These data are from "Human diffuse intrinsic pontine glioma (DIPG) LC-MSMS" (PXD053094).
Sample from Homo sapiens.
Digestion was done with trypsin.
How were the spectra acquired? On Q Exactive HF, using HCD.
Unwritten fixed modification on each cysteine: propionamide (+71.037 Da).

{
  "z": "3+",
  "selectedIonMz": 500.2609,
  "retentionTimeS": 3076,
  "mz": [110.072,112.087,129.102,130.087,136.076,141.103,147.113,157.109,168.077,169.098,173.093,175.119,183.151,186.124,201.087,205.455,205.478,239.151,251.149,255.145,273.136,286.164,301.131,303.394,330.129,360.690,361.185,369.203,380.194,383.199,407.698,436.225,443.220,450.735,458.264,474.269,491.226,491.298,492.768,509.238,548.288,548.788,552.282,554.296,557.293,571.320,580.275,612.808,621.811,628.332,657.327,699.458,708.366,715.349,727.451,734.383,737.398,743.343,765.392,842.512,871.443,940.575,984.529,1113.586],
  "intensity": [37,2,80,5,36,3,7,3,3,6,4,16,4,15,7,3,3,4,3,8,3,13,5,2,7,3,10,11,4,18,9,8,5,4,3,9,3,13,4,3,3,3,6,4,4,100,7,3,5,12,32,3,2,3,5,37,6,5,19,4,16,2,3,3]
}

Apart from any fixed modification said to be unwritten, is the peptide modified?
None to report.

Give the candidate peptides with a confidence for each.
1. GKAEELHYPLGER - very strong

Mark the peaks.
- 175.119: y1
- 361.185: y3
- 474.269: y4
- 571.320: y5
- 286.164: y5^2+
- 734.383: y6
- 871.443: y7
- 436.225: y7^2+
- 984.529: y8
- 492.768: y8^2+
- 557.293: y9^2+
- 621.811: y10^2+
- 657.327: y11^2+
- 186.124: b2
- 628.332: b6
- 765.392: b7
- 383.199: b7^2+
- 157.109: y1-18
- 554.296: y5-17
- 548.288: y9-18^2+
- 612.808: y10-18^2+
- 169.098: b2-17
- 239.151: b3-18
- 737.398: a7
- 173.093: int AE-28
- 201.087: int AE
- 251.149: int LH
- 273.136: int HY-28
- 301.131: int HY
- 330.129: int AEE
- 380.194: int ELH
- 509.238: int EELH
- 110.072: immonium H
- 112.087: immonium R-17
- 136.076: immonium Y
- 548.788: y9-18^2+ isotope

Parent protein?
Reticulocalbin-2 (RCN2, Q14257), residues 23 to 35.